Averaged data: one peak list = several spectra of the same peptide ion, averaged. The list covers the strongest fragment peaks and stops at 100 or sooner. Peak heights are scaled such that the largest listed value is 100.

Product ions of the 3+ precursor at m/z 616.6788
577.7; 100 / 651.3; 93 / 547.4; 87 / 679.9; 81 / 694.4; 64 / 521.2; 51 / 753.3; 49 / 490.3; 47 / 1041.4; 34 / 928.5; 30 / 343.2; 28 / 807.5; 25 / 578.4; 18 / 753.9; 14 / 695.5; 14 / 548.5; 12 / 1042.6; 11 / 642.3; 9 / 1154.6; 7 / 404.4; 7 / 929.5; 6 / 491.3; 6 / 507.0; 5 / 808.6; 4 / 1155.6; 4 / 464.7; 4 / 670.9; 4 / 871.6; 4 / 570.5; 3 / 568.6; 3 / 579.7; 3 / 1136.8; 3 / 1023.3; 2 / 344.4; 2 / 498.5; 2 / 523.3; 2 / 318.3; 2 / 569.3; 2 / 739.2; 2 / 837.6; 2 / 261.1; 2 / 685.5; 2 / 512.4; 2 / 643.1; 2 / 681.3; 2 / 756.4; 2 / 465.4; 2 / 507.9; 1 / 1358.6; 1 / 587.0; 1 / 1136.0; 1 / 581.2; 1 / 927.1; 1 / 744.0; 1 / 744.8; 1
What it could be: {"[TMT6plex]-QLVDADGILFGFPAR": "99%"}
Modifications: a TMT 6/10/11-plex tag on the N-terminus
Molecular formula: C83[13C]4H135N20[15N]O23
Calculated monoisotopic mass: 1847.0144 Da
Intensity explained: 85%
Fragment annotation: 343.2 = y3, 490.3 = y4, 547.4 = y5, 694.4 = y6, 807.5 = y7, 404.4 = y7++, 570.5 = b3, 756.4 = b5, 871.6 = b6, 928.5 = b7, 464.7 = b7++, 521.2 = b8++, 1154.6 = b9, 577.7 = b9++, 651.3 = b10++, 679.9 = b11++, 753.3 = b12++, 642.3 = b10-H2O++, 670.9 = b11-H2O++, 491.3 = y4 isotope, 548.5 = y5 isotope, 695.5 = y6 isotope, 808.6 = y7 isotope, 929.5 = b7 isotope, 1155.6 = b9 isotope

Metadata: The sample under study is from Zea mays. Dissociation method: CID. Fragment tolerance: 0.5 m/z.